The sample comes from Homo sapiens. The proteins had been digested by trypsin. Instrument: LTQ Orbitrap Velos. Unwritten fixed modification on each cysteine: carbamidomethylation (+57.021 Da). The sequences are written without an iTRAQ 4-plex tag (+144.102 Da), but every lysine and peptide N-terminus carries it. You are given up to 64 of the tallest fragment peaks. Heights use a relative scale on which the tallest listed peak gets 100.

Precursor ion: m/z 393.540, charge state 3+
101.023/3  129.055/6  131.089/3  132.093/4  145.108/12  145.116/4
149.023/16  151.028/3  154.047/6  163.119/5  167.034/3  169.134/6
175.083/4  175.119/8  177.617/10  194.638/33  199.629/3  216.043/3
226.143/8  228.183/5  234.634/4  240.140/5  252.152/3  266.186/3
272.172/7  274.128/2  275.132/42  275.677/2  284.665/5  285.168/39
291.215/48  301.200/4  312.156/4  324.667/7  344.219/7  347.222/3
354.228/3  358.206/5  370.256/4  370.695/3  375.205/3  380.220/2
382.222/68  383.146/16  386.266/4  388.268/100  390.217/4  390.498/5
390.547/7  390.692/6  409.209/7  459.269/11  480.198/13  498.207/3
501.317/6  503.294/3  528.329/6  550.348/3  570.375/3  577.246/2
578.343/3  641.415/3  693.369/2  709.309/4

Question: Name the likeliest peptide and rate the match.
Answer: GT[Phospho]PPVDPK (prob. 99%)

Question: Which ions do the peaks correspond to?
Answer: 145.108: cleaved tag; 194.638: y2(2+); 252.152: y3(2+); 285.168: b2-98; 291.215: y1; 312.156: internal-PVD; 370.256: y2-18; 382.222: b3-98; 383.146: b2; 388.268: y2; 409.209: internal-PPVD; 480.198: b3; 503.294: y3; 577.246: b4; 578.343: b5-98; 693.369: b6-98